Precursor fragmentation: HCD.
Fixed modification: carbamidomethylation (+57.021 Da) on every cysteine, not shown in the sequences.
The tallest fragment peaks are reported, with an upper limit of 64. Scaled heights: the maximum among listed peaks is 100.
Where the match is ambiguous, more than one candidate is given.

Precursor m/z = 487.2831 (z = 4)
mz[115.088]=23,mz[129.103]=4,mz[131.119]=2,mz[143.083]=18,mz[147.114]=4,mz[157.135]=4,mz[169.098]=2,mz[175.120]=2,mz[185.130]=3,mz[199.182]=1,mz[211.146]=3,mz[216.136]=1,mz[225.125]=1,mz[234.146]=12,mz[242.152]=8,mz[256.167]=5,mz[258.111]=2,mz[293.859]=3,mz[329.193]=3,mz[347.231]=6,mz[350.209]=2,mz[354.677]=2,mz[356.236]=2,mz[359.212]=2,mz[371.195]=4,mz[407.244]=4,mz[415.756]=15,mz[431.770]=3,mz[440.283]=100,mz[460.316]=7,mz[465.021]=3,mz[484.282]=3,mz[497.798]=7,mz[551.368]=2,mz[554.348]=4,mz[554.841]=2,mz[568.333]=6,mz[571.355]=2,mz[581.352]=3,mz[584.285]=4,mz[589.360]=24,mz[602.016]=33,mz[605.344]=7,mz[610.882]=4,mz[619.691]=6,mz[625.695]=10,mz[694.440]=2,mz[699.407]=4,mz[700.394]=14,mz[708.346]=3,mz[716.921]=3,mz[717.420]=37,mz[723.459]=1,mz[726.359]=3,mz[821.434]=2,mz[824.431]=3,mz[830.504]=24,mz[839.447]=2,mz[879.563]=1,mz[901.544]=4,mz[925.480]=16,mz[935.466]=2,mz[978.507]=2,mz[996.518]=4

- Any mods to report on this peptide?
  No, there is none to report.

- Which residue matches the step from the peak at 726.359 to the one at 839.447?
  Delta = 113.088; match: leucine or isoleucine (L/I) (residue mass 113.084).

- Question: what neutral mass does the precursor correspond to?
  The m/z less the proton mass (1.00728), all multiplied by 4, is 1945.103 Da.

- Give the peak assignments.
  175.120	y1 +R
329.193	y3 +PG
356.236	y6^2 +ILR
879.563	y8 +PA
440.283	y8^2
293.859	y8^3
497.798	y9^2 +D
610.882	y11^2 +II
716.921	y13^2 +PD
568.333	y15^3 +NR
602.016	y16^3 +T
625.695	y17^3 +A
143.083	b2 +AA
726.359	b7
839.447	b8 +I
581.352	y5-17
694.440	y6-17
431.770	y8-17^2
708.346	b7-18
354.677	b7-18^2
821.434	b8-18
115.088	a2
216.136	a3
157.135	int AI-28
169.098	int PA
185.130	int AI
551.368	int PAILR

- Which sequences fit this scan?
  1. AATNRPDIIDPAILRPGR (prob. 99%)
Apparently also in the isolation window: AALQELLSK, charge 2, m/z 486.79; its peaks: y1 147.114, y2 234.146, b3 256.167, y3 347.231, y4 460.316, y5 589.360, y6 717.420, y7 830.504, y8 901.544